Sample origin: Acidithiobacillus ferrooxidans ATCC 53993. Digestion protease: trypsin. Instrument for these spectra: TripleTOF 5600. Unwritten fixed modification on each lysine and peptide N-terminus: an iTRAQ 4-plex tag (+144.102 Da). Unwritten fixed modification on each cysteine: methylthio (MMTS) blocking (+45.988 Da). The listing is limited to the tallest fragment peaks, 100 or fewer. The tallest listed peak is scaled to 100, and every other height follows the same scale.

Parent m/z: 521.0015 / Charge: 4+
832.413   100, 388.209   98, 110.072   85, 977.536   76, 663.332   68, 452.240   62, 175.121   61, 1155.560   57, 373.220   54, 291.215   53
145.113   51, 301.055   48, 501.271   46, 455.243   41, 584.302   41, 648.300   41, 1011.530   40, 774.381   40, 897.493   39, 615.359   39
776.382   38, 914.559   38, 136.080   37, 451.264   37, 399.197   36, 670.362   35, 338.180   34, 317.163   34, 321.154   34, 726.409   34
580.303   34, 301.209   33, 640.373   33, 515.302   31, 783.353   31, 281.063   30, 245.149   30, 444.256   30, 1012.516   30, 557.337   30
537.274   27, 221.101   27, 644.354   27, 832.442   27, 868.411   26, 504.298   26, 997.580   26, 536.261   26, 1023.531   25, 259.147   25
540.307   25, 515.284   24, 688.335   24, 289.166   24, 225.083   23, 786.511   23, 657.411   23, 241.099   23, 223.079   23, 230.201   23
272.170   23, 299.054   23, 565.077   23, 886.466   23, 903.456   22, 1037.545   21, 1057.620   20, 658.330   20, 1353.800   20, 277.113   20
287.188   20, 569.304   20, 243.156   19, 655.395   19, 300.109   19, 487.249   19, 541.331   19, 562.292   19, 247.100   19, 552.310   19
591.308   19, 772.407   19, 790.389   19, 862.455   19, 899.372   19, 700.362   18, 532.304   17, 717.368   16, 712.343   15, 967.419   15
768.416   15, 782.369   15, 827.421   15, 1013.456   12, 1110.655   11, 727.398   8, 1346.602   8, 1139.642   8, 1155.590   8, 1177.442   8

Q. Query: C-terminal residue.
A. R (arginine).

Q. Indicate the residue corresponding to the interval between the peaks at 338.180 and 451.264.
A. Gap of 113.084 observed, consistent with residue mass 113.084 for leucine or isoleucine (L/I).

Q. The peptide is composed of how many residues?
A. It contains 16 residues.

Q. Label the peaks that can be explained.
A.
  175.121 y1
  338.180 y2
  451.264 y3
  580.303 y4
  373.220 b2
  832.442 b6
  903.456 b7
  452.240 b7^2
  1155.560 b9
  321.154 y2-17
  562.292 y4-18
  1346.602 y11-18
  700.362 b5-17
  230.201 a1
  110.072 immonium H

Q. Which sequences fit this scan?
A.
* IDTSRDAHDAQM[Oxidation]EIYR: 99%

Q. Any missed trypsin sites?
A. 1 left uncut: after R5.